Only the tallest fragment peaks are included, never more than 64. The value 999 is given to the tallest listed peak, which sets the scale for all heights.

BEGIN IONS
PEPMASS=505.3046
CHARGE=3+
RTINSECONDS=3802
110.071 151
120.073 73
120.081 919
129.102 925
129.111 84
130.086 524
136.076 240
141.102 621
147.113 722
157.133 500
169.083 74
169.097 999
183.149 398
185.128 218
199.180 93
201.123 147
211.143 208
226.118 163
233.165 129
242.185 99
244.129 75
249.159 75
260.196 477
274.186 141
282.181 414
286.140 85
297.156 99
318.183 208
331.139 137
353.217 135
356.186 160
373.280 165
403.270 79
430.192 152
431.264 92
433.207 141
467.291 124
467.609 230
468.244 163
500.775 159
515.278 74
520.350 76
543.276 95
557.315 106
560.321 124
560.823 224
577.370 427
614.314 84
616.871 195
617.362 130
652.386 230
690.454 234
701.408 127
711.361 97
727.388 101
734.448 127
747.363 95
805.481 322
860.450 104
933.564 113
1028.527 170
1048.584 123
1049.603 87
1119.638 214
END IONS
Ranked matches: {"LPAIADKDIGFILK": "99%"}
Modified residues: none | Theoretical neutral mass: 1512.8916 Da | Precursor mass error: +0.3 ppm | Bonds covered: 12 of 13 | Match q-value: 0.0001 | Source protein: PEP-dependent dihydroxyacetone kinase, ADP-binding subunit DhaL (dhaL, P76014) | Protein positions: 53-66 | Organism: Escherichia coli | Neutral mass: 1512.892 Da | Order not shown by the fragments: A5-D6
What each peak is: [(169.097, "int. PA"), (129.102, "y_1-H2O"), (120.081, "imm(F)"), (147.113, "y_1"), (141.102, "int. PA-CO"), (130.086, "y_1-NH3"), (157.133, "int. AI-CO"), (260.196, "y_2"), (577.370, "y_5"), (282.181, "b_3"), (183.149, "a_2"), (805.481, "y_7"), (690.454, "y_6"), (467.609, "y_13(3+)"), (652.386, "y_12(2+)"), (185.128, "int. AI"), (1119.638, "y_10"), (318.183, "int. IGF"), (211.143, "b_2"), (616.871, "y_11(2+)"), (373.280, "y_3"), (468.244, "int. PAIAD"), (430.192, "int. ADKD"), (433.207, "int. DIGF"), (353.217, "int. PAIA"), (560.321, "y_10(2+)"), (467.291, "y_8(2+)"), (242.185, "y_2-H2O"), (431.264, "int. IGFI"), (286.140, "int. DIG"), (520.350, "y_4"), (244.129, "int. DK")]

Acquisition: Sample organism: Escherichia coli. Digestion was done with trypsin. Measured on Q Exactive (HCD).